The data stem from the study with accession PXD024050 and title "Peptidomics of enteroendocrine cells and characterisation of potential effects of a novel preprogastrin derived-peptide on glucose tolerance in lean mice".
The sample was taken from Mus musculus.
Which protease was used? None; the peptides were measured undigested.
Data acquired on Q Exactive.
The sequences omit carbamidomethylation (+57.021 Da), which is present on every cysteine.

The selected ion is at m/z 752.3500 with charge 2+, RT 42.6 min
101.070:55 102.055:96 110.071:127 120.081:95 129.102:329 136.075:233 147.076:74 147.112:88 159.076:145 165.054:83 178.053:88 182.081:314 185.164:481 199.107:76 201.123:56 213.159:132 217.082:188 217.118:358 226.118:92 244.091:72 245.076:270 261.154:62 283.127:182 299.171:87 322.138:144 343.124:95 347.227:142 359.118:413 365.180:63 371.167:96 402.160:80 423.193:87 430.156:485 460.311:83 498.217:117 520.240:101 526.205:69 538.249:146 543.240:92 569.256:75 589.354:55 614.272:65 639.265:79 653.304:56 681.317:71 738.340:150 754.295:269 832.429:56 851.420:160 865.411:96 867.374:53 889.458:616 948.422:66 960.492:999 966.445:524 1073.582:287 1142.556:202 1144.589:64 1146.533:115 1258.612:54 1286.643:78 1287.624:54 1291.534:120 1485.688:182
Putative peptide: VISDEHGIDPTGTY 0.99
Modifications: none
Elemental formula: C65H98N16O25
Precursor error: -2.3 ppm
Intensity explained: 29%
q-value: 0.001
Peak labels:
101.070 55 none
102.055 96 immonium E
110.071 127 immonium H
120.081 95 none
129.102 329 none
136.075 233 immonium Y
147.076 74 none
147.112 88 none
159.076 145 none
165.054 83 none
178.053 88 none
182.081 314 y1
185.164 481 a2
199.107 76 none
201.123 56 none
213.159 132 b2
217.082 188 none
217.118 358 none
226.118 92 none
244.091 72 none
245.076 270 none
261.154 62 none
283.127 182 y2
299.171 87 none
322.138 144 y3-H2O
343.124 95 none
347.227 142 none
359.118 413 none
365.180 63 none
371.167 96 none
402.160 80 none
423.193 87 none
430.156 485 none
460.311 83 none
498.217 117 none
520.240 101 y5-H2O
526.205 69 none
538.249 146 y5
543.240 92 none
569.256 75 none
589.354 55 none
614.272 65 none
639.265 79 none
653.304 56 none
681.317 71 b6
738.340 150 b7
754.295 269 none
832.429 56 none
851.420 160 b8
865.411 96 none
867.374 53 none
889.458 616 none
948.422 66 none
960.492 999 none
966.445 524 b9
1073.582 287 none
1142.556 202 none
1144.589 64 none
1146.533 115 b11-H2O
1258.612 54 none
1286.643 78 none
1287.624 54 none
1291.534 120 y12
1485.688 182 none
Probably co-isolated: DENALAGNEELTVK, 2+, precursor 751.87. Ions: y1 147.112, b2 245.076, y3 347.227, b3 359.118, b4 430.156, y4 460.311, b5 543.240, y5 589.354, b6 614.272, y8 889.458, y9 960.492, y10 1073.582